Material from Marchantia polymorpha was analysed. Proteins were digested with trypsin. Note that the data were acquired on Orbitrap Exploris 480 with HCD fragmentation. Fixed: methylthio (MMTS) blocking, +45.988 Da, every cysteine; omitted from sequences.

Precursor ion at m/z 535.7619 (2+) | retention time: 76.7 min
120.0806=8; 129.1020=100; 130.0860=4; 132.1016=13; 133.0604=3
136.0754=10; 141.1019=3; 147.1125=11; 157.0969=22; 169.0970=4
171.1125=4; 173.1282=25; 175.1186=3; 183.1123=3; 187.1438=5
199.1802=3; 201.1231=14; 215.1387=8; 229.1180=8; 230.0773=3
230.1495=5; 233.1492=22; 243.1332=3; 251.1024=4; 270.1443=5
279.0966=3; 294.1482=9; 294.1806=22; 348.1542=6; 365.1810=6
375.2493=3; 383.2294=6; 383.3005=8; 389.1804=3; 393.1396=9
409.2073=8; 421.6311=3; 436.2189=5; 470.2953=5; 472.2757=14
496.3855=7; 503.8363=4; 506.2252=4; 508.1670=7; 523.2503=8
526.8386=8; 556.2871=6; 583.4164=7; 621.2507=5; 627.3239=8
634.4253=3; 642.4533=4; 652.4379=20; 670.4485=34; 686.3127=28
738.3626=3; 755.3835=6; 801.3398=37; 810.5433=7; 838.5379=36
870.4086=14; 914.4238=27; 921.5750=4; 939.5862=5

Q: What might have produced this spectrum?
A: GVLDYNDFK
Estimated confidence: almost certain, 99%
Alternative assignments: none in contention

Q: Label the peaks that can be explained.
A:
imm F 120.08
a2 129.10
y1-NH3 130.09
imm Y 136.08
y1 147.11
b2 157.10
internal LD-CO 201.12
internal LD 229.12
internal ND 230.08
internal DY-CO 251.10
internal DY 279.10
y2 294.18
internal DYN 393.14
y3 409.21
y4-NH3 506.23
internal DYND 508.17
y4 523.25
y5 686.31
y6 801.34
y7 914.42